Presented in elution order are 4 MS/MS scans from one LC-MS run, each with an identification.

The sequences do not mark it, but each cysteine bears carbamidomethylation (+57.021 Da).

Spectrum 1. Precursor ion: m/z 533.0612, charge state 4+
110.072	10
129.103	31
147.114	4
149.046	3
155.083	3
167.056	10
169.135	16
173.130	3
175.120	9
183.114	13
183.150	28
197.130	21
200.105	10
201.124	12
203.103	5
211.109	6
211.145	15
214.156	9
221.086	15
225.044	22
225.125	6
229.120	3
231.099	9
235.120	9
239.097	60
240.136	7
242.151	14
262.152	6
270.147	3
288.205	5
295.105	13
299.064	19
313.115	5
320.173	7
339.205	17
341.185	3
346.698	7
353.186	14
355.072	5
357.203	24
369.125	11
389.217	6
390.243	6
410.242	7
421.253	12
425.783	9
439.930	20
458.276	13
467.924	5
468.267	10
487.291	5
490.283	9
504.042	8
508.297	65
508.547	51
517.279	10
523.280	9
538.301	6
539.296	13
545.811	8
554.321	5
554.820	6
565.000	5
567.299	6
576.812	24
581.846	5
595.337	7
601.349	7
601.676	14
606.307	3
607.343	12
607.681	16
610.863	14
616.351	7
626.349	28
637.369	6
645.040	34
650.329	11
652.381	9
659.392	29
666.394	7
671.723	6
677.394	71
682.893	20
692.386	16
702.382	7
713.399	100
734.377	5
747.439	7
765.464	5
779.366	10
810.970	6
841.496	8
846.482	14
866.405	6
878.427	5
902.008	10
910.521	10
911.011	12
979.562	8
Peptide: VPLQAQKLVSSHKPVQNQK (confidence 0.99)
Modifications: none
Intensity explained: 49%
Measured neutral mass: 2128.216 Da
Order taken from the database: S10-H12, N17-Q18
Marked peaks: y1 at 147.11, y3 at 389.22, y4 at 517.28, y5 at 616.35, y6 at 713.40, y6^2 at 357.20, y7 at 841.50, y7^2 at 421.25, y10^2 at 576.81, y11^2 at 626.35, y12^2 at 682.89, y14^2 at 810.97, y15^2 at 846.48, y16^2 at 910.52, y16^3 at 607.34, y17^3 at 645.04, y18^3 at 677.39, y18^4 at 508.30, b2 at 197.13, b6 at 637.37, b7 at 765.46, y1-H2O at 129.10, y16-NH3^2 at 902.01, a2 at 169.14, int(PLQ) at 339.21, int(PLQA) at 410.24, int(PLQAQ) at 538.30, int(PLQAQK) at 666.39, imm(H) at 110.07, y18^4 isotope at 508.55, y16^3 isotope at 607.68

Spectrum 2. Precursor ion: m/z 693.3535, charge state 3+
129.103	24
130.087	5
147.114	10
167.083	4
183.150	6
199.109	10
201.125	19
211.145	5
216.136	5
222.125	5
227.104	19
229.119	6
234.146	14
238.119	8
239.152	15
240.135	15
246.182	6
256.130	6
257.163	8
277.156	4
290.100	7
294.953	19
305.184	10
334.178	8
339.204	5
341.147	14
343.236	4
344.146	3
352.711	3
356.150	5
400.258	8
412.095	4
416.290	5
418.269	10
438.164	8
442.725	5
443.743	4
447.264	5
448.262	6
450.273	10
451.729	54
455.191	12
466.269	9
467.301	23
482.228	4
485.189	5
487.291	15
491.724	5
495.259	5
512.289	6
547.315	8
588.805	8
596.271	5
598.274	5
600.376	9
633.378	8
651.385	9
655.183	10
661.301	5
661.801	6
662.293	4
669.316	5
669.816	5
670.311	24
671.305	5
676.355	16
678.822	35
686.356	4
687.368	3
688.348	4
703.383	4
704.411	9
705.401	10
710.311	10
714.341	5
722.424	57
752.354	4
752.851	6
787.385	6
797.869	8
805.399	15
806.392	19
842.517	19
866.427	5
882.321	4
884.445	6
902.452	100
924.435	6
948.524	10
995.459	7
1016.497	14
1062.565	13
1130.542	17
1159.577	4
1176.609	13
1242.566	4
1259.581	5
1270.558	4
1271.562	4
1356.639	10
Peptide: KQPLPSAPENNPEEELASK (confidence 0.99)
Modifications: none
Intensity explained: 76%
Measured neutral mass: 2077.039 Da
Order taken from the database: K1-Q2, P3-L4, P5-S6
Marked peaks: y1 at 147.11, y2 at 234.15, y3 at 305.18, y4 at 418.27, y5 at 547.32, y6 at 676.36, y7 at 805.40, y8 at 902.45, y8^2 at 451.73, y9 at 1016.50, y10 at 1130.54, y11 at 1259.58, y12 at 1356.64, y12^2 at 678.82, y13^2 at 714.34, y15^2 at 806.39, b2 at 257.16, b4 at 467.30, b6 at 651.39, b7 at 722.42, b9 at 948.52, b10 at 1062.57, b11 at 1176.61, b11^2 at 588.81, y1-H2O at 129.10, y1-NH3 at 130.09, y2-H2O at 216.14, y4-H2O at 400.26, y4-NH3^2 at 201.13, y7-H2O at 787.39, y8-H2O at 884.45, y8-H2O^2 at 442.73, y11-NH3 at 1242.57, y12-H2O^2 at 669.82, y12-NH3^2 at 670.31, y15-NH3^2 at 797.87, b2-H2O at 239.15, b2-NH3 at 240.14, b4-NH3 at 450.27, b6-H2O at 633.38, b7-H2O at 704.41, b7-NH3 at 705.40, b7-H2O^2 at 352.71, b11-NH3 at 1159.58, int(PL-CO) at 183.15, int(PE-CO) at 199.11, int(PL) at 211.15, int(PE) at 227.10, int(PSA-H2O) at 238.12, int(PSA) at 256.13, int(QPL) at 339.20, int(PEN) at 341.15, int(PEE) at 356.15, int(PENN) at 455.19, int(PLPSA) at 466.27, int(PSAPE) at 482.23, int(PEEE) at 485.19, int(PSAPEN) at 596.27, int(PEEEL) at 598.27, int(PEEELA) at 669.32

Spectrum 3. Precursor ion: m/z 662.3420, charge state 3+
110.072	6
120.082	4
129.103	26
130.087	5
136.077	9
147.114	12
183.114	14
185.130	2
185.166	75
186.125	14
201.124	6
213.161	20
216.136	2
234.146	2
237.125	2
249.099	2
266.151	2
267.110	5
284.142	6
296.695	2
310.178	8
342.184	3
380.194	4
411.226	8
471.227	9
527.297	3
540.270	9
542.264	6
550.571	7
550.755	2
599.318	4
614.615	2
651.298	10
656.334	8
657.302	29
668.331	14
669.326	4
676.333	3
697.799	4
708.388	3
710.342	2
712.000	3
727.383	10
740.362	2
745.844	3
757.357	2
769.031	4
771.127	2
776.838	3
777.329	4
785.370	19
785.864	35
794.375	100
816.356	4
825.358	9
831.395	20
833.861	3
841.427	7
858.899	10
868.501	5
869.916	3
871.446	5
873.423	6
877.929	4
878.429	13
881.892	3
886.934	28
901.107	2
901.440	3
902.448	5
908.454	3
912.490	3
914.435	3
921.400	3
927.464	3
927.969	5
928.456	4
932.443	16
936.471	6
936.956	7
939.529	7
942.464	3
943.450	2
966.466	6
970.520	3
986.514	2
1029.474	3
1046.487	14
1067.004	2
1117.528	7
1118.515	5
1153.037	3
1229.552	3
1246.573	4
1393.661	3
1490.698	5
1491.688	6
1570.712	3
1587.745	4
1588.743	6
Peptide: LVGKPPFEANTYQETYK (confidence 0.99)
Modifications: none
Intensity explained: 69%
Measured neutral mass: 1984.004 Da
Order taken from the database: G3-K4
Marked peaks: y1 at 147.11, y2 at 310.18, y3 at 411.23, y4 at 540.27, y5 at 668.33, y6 at 831.40, y7 at 932.44, y8 at 1046.49, y9 at 1117.53, y10 at 1246.57, y12 at 1490.70, y12^2 at 745.84, y13 at 1587.75, y13^2 at 794.38, y15^2 at 886.93, y16^2 at 936.47, b2 at 213.16, b6^2 at 296.70, b8 at 868.50, b9 at 939.53, b10^2 at 527.30, y1-H2O at 129.10, y1-NH3 at 130.09, y5-NH3 at 651.30, y7-H2O at 914.44, y9-NH3^2 at 550.76, y10-NH3 at 1229.55, y13-NH3 at 1570.71, y13-H2O^2 at 785.37, y13-NH3^2 at 785.86, y15-H2O^2 at 877.93, y15-NH3^2 at 878.43, y16-H2O^2 at 927.46, a2 at 185.17, precursor-H2O^3 at 656.33, int(GK) at 186.13, int(PPF) at 342.18, int(PPFE) at 471.23, int(PPFEA) at 542.26, imm(F) at 120.08, imm(Y) at 136.08, y16-H2O^2 isotope at 927.97, y13 isotope at 1588.74

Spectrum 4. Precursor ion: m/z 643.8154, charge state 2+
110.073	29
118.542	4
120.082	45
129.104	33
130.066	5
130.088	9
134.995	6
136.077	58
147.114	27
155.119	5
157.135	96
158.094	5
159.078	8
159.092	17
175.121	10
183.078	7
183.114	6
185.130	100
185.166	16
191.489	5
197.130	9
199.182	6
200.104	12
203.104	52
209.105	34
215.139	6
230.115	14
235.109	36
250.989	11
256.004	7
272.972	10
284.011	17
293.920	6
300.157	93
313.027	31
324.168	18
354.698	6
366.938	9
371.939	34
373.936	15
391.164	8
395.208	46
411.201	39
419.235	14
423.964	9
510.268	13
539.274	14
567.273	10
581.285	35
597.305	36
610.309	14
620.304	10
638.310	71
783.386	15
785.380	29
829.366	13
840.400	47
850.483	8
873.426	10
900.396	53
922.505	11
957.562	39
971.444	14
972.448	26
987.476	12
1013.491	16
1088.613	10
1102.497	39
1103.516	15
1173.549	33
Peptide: IADFGWSVHAPS (confidence 0.99)
Modifications: none
Intensity explained: 48%
Measured neutral mass: 1285.616 Da
Order taken from the database: P11-S12
Marked peaks: y2 at 203.10, y4 at 411.20, y5 at 510.27, y6 at 597.31, y7 at 783.39, y8 at 840.40, y9 at 987.48, y10 at 1102.50, y11 at 1173.55, b2 at 185.13, b3 at 300.16, b9 at 1013.49, a2 at 157.14, int(HA) at 209.11, int(SVH) at 324.17, int(ADFG) at 391.16, int(SVHA) at 395.21, imm(H) at 110.07, imm(F) at 120.08, imm(W) at 159.09

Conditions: Species: Homo sapiens. These are HCD spectra.